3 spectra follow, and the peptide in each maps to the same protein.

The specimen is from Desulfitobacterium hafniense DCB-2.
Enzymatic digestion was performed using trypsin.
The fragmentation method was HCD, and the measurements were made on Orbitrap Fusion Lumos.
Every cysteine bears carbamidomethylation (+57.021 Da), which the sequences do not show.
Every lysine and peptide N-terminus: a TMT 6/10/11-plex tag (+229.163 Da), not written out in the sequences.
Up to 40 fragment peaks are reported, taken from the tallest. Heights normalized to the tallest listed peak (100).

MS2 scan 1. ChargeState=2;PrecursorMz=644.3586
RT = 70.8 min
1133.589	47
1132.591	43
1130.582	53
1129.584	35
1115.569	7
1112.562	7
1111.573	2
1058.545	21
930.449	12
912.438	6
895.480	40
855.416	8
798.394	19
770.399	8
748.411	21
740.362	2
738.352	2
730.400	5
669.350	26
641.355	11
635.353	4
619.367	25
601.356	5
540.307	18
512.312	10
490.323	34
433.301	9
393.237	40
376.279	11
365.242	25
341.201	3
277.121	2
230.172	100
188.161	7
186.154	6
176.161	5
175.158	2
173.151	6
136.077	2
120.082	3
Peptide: YFEEGGK - very high, 99%
Labelled peaks: 120.082 is immonium F, 136.077 is immonium Y, 230.172 is cleaved tag, 277.121 is int. FE, 365.242 is a1, 376.279 is y1, 393.237 is b1, 433.301 is y2, 490.323 is y3, 512.312 is a2, 540.307 is b2, 601.356 is y4-H2O, 619.367 is y4, 635.353 is p-H2O^2, 641.355 is a3, 669.350 is b3, 730.400 is y5-H2O, 748.411 is y5, 770.399 is a4, 798.394 is b4, 855.416 is b5, 895.480 is y6, 912.438 is b6

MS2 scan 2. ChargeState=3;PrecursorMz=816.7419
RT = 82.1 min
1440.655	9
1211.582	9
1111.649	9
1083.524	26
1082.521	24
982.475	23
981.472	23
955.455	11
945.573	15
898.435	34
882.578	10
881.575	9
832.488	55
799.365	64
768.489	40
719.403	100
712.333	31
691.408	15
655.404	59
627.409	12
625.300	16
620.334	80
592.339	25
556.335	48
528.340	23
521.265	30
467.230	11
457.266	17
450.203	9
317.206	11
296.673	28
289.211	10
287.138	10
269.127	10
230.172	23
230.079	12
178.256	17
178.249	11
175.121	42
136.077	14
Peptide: SM[+15.9949]GVVLLNDQTM[+15.9949]VSSGTYER - very high, 99%
Labelled peaks: 136.077 is immonium Y, 175.121 is y1, 230.079 is int. ND, 230.172 is cleaved tag, 287.138 is y2-NH3, 289.211 is a1, 317.206 is b1, 450.203 is y3-NH3, 457.266 is b3-CH4SO, 467.230 is y3, 521.265 is b3, 556.335 is b4-CH4SO, 592.339 is a4, 620.334 is b4, 625.300 is y5, 655.404 is b5-CH4SO, 691.408 is a5, 712.333 is y6, 719.403 is b5, 768.489 is b6-CH4SO, 799.365 is y7, 832.488 is b6, 881.575 is b7-CH4SO, 882.578 is b7-CH4SO iso1, 898.435 is y8, 945.573 is b7, 981.472 is y9-CH4SO, 982.475 is y9-CH4SO iso1, 1082.521 is y10-CH4SO, 1083.524 is y10-CH4SO iso1

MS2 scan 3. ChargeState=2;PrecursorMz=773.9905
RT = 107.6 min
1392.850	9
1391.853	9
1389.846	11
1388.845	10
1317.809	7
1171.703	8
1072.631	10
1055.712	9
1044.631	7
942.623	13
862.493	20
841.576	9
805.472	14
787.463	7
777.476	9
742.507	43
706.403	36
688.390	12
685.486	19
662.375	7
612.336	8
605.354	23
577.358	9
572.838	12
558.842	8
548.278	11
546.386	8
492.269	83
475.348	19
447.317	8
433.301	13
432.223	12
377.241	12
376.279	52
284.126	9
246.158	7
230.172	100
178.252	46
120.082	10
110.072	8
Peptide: FDITVGPIVK - very high, 99%
Labelled peaks: 120.082 is immonium F, 230.172 is cleaved tag, 376.279 is y1, 377.241 is b1, 475.348 is y2, 492.269 is b2, 577.358 is a3, 605.354 is b3, 685.486 is y4, 688.390 is b4-H2O, 706.403 is b4, 742.507 is y5, 777.476 is a5, 787.463 is b5-H2O, 805.472 is b5, 841.576 is y6, 862.493 is b6, 942.623 is y7, 1044.631 is a8, 1055.712 is y8, 1072.631 is b8, 1171.703 is b9

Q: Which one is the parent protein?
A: FAD:protein FMN transferase (Dhaf_1504, B8FP31).

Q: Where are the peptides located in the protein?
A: FDITVGPIVK (128-137), SMGVVLLNDQTMVSSGTYER (244-263), YFEEGGK (264-270).

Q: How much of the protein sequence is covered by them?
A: Coverage by residue: 37 of 366 (10%).